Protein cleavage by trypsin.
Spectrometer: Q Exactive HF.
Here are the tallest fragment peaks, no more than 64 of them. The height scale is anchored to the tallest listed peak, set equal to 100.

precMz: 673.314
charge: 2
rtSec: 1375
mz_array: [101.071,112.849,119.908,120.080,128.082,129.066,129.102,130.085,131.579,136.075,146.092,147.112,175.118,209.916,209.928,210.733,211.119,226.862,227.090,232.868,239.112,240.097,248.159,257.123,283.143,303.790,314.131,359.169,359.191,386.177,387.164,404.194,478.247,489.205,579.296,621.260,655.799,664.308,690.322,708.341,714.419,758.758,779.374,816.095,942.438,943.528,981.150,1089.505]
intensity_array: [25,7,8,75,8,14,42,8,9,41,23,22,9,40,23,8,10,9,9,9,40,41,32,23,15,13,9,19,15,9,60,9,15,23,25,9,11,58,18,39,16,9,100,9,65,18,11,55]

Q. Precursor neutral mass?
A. The m/z less the proton mass (1.00728), all multiplied by 2, is 1344.613 Da.

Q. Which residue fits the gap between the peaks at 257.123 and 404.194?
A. The spacing of 147.071 matches phenylalanine (F), whose residue mass is 147.068.

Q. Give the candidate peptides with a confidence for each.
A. QQFYAETTETK, 99%

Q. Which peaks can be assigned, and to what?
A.
mz,ion
101.071,a1
120.080,imm F
129.102,y1-H2O
130.085,y1-NH3
136.075,imm Y
147.112,y1
239.112,b2-H2O
240.097,b2-NH3
248.159,y2
257.123,b2
359.191,y3-H2O
386.177,b3-H2O
387.164,b3-NH3
404.194,b3
478.247,y4
579.296,y5
621.260,b5-NH3
664.308,prec-H2O^2+
690.322,y6-H2O
708.341,y6
779.374,y7
942.438,y8
1089.505,y9

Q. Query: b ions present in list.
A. b2 and b3.

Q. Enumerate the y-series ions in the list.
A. y1, y2, y4, y5, y6, y7, y8 and y9.